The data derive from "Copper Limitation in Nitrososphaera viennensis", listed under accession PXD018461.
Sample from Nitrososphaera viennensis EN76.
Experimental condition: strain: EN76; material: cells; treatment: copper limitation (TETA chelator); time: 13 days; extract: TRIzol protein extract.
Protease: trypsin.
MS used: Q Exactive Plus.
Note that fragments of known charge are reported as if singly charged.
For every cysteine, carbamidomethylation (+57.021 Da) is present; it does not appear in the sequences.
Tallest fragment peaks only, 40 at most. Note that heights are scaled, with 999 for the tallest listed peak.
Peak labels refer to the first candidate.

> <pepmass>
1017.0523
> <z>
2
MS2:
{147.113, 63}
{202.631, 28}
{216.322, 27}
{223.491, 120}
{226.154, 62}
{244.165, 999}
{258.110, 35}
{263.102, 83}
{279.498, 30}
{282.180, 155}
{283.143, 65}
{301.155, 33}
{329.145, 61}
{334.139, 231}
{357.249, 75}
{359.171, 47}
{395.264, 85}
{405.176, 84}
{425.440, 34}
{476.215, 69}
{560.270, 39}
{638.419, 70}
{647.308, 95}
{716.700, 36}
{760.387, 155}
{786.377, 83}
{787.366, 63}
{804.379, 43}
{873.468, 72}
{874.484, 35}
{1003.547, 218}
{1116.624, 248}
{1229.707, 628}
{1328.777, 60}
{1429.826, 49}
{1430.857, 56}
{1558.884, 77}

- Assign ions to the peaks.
  147.113 is y1, 244.165 is y2, 357.249 is y3, 638.419 is y6, 1003.547 is y9, 1116.624 is y10, 1229.707 is y11, 1328.777 is y12, 1429.826 is y13, 405.176 is b4, 476.215 is b5, 804.379 is b8, 226.154 is y2-H2O, 786.377 is b8-H2O, 787.366 is b8-NH3, 263.102 is internal FD, 282.180 is internal PAL, 334.139 is internal AFD, 395.264 is internal PALI

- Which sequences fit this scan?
  AAFDAQTVILSDYPALIPK
Confidence: 0.99

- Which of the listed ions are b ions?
  b4, b5 and b8.

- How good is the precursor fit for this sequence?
  Error +1.0 ppm vs. calculated m/z 1017.0513.

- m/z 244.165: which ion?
  The peak at m/z 244.165 is y2: the last 2 residues (PK), charge 1+.

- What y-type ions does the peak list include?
  y1, y2, y3, y6, y9, y10, y11, y12 and y13.